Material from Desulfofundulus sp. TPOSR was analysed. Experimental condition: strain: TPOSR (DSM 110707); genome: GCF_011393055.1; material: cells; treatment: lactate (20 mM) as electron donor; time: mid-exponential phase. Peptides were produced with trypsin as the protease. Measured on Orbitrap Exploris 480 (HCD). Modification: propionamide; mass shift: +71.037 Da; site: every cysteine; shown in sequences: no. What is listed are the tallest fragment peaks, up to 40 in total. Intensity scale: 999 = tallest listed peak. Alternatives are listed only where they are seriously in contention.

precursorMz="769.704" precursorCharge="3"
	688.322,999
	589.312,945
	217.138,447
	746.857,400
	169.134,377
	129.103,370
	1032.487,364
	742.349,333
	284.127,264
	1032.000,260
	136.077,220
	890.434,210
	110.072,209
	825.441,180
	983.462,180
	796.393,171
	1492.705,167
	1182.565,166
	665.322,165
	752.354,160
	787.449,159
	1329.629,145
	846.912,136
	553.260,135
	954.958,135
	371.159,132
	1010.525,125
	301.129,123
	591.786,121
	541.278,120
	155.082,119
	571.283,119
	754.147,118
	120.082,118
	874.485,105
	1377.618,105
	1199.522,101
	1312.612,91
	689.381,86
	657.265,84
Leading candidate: LMPGESTVYFGDNAHVPYGPR
Reliability: 99%
Alternatives: -
Modifications: none | Theoretical neutral mass: 2306.0790 Da | Bond coverage: 13 of 20 | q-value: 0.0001 | Residues whose order the peaks leave open: L1-M2, N13-A14, H15-V16, P17-R21
Labelled peaks: 110.07: H immonium; 120.08: F immonium; 136.08: Y immonium; 155.08: internal PG; 217.14: a2+; 284.13: internal PGE; 371.16: internal PGES; 589.31: y5+; 591.79: y11++; 665.32: y12++; 746.86: y13++; 796.39: y14++; 825.44: y7+; 846.91: y15++; 890.43: y16++; 954.96: y17++; 983.46: y18++; 1010.53: y9+; 1032.00: y19++; 1182.57: b11+; 1312.61: y12-NH3+; 1329.63: y12+; 1492.71: y13+